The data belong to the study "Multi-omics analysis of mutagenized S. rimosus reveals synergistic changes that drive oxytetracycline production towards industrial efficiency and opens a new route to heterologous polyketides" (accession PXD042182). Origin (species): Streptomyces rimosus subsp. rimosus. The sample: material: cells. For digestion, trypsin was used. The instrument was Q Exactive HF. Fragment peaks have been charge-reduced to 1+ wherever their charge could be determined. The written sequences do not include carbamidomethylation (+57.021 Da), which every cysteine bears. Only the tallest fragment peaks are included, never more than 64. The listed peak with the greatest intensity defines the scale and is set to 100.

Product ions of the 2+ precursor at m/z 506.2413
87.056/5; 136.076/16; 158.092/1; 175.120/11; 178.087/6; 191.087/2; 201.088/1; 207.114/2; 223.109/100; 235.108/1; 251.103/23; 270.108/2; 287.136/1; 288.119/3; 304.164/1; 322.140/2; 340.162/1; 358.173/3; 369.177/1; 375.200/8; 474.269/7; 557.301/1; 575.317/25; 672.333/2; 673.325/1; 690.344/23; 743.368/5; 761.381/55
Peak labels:
y1 175.120
y2 304.164
y3 375.200
y4 474.269
y5 575.317
y6 690.344
y7 761.381
b2 251.103
b3 322.140
y1-NH3 158.092
y2-NH3 287.136
y3-NH3 358.173
y5-H2O 557.301
y6-H2O 672.333
y7-H2O 743.368
a2 223.109
int(AE) 201.088
int(YA-CO) 207.114
int(YA) 235.108
int(ADT-H2O) 270.108
int(ADT) 288.119
immonium Y 136.076
Leading candidate: SYADTVAER
Match probability: 99%
PTMs: none | Precursor error: +1.1 ppm | Explained intensity: 95% | Bond coverage: 7 of 8 | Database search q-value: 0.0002 | Protein: DNA protection during starvation protein (dps, A0ABY3YXL0) | Precursor neutral mass: 1010.468 Da | Order not shown by the fragments: S1-Y2